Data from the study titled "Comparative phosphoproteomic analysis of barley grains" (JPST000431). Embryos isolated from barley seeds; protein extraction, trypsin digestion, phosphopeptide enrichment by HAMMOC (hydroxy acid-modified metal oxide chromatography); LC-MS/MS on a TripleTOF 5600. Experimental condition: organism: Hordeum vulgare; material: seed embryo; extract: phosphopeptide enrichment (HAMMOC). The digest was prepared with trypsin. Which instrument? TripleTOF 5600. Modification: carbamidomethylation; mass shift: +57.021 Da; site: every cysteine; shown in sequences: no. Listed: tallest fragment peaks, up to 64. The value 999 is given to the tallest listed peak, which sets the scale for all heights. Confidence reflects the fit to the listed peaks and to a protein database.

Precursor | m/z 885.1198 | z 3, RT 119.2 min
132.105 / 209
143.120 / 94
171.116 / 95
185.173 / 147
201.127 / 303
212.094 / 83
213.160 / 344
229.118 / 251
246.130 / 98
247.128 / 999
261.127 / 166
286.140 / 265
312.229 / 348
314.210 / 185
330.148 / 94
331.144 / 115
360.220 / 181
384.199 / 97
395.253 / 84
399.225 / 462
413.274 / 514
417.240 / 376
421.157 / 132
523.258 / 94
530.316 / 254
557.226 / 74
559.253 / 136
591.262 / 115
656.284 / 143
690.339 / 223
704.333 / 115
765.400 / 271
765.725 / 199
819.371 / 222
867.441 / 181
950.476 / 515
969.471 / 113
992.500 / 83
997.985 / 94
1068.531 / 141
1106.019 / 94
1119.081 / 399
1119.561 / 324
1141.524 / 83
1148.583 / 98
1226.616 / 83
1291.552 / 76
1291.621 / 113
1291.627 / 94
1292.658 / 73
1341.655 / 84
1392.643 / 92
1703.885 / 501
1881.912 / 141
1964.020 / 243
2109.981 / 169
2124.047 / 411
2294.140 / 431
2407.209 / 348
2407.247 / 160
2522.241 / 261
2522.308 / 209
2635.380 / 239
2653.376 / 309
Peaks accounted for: 132.105 [y1], 213.160 [b2], 229.118 [y2-H2O], 247.128 [y2], 286.140 [GLD internal], 312.229 [b3], 314.210 [LVT internal], 331.144 [CLG internal], 360.220 [y3], 399.225 [y4-H2O], 413.274 [b4], 417.240 [y4], 421.157 [PYC internal], 530.316 [y5], 591.262 [PYCLG internal], 656.284 [PGQCNV internal], 690.339 [y6], 950.476 [y8], 969.471 [b9], 1068.531 [b10], 1119.081 [b20++], 1703.885 [b16], 1964.020 [b18], 2124.047 [b19], 2294.140 [b21], 2407.209 [b22], 2522.241 [b23]
Leading candidate: VLVTPGQCNVLTVHNAPYCLGLDI 0.99
Modified residues: only the fixed ones | Formula: C117H189N31O35S2 | Calculated monoisotopic mass: 2652.3404 Da | Explained intensity: 62%